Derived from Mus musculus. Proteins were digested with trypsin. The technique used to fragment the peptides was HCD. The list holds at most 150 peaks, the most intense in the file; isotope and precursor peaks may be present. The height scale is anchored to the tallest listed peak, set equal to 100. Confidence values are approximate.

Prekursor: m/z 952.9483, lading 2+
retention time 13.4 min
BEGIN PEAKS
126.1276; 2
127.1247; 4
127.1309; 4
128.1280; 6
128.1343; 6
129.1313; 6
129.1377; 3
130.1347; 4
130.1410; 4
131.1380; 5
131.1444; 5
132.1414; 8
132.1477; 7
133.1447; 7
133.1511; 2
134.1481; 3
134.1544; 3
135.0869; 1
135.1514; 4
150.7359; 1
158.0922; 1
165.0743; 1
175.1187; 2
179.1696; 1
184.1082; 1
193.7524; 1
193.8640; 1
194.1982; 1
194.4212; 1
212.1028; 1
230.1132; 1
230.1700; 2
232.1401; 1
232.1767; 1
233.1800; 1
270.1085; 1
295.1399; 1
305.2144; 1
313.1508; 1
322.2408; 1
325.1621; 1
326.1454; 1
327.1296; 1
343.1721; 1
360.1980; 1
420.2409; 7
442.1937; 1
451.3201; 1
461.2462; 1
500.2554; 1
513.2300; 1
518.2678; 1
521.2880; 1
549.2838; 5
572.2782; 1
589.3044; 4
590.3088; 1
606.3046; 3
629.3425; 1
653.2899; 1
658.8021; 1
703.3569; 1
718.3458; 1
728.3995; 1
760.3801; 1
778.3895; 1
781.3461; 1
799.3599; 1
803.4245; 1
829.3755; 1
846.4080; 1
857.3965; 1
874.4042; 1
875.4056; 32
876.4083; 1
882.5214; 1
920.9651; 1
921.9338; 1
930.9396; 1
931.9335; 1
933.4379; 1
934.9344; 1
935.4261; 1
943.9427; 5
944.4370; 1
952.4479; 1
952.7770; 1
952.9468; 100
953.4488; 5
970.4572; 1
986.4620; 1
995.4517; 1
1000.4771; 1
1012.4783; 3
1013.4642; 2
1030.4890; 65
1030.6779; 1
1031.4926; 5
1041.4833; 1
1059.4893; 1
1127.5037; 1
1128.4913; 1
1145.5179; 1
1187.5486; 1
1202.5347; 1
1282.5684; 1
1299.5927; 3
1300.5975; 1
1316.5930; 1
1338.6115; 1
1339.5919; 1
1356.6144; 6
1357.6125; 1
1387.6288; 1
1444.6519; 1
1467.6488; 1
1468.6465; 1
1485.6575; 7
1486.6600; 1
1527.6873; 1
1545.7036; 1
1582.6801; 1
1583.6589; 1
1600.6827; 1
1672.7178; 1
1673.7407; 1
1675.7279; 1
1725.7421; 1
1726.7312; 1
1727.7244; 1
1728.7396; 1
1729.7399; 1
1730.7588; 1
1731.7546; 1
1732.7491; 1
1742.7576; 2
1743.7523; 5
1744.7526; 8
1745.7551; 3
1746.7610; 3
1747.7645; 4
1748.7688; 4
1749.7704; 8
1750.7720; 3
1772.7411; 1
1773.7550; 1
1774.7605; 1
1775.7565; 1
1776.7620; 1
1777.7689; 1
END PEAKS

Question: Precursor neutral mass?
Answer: The calculation (m/z − 1.00728) × 2 returns 1903.882 Da.

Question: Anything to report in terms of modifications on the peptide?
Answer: Yes, the peptide bears a TMTpro tag on the N-terminus.

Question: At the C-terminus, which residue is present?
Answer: Arginine, symbol R.

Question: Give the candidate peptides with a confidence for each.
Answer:
1. (tmtpro)-DEGPGDPSQEAGTQGR - high, 99%

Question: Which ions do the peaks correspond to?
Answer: 175.12 y1, 232.14 y2, 360.20 y3, 461.25 y4, 518.27 y5, 589.30 y6, 718.35 y7, 846.41 y8, 933.44 y9, 1030.49 y10, 1145.52 y11, 1202.53 y12, 1299.59 y13, 1356.61 y14, 1485.66 y15, 420.24 b1, 549.28 b2, 606.30 b3, 703.36 b4, 760.38 b5, 875.41 b6, 1059.49 b8, 1187.55 b9, 1316.59 b10, 1387.63 b11, 1444.65 b12, 1545.70 b13, 1673.74 b14, 158.09 y1-NH3, 343.17 y3-NH3, 500.26 y5-H2O, 572.28 y6-NH3, 829.38 y8-NH3, 1012.48 y10-H2O, 1013.46 y10-NH3, 1127.50 y11-H2O, 1128.49 y11-NH3, 1282.57 y13-NH3, 1338.61 y14-H2O, 1339.59 y14-NH3, 1467.65 y15-H2O, 857.40 b6-H2O, 1041.48 b8-H2O, 1527.69 b13-H2O, 521.29 a2, 1031.49 a8, 943.94 precursor-H2O++, 952.95 precursor++, 212.10 int. GPG, 230.11 int. TQ, 270.11 int. PGD, 295.14 int. PSQ-H2O, 313.15 int. PSQ, 327.13 int. GPGD, 442.19 int. PSQE, 513.23 int. PSQEA, 305.21 tag ion, 126.13 reporter ion, 127.12 reporter ion, 127.13 reporter ion, 128.13 reporter ion, 128.13 reporter ion, 129.13 reporter ion, 129.14 reporter ion, 130.13 reporter ion, 130.14 reporter ion, 131.14 reporter ion, 131.14 reporter ion, 132.14 reporter ion, 132.15 reporter ion, 133.14 reporter ion, 133.15 reporter ion, 134.15 reporter ion, 134.15 reporter ion, 135.15 reporter ion, 590.31 y6 iso1, 876.41 b6 iso1, 944.44 precursor-H2O++ iso1, 953.45 precursor++ iso1, 1300.60 y13 iso1, 1357.61 y14 iso1, 1468.65 y15-H2O iso1, 1486.66 y15 iso1

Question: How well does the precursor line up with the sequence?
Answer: theoretical_mz=952.9489; error=-0.6 ppm.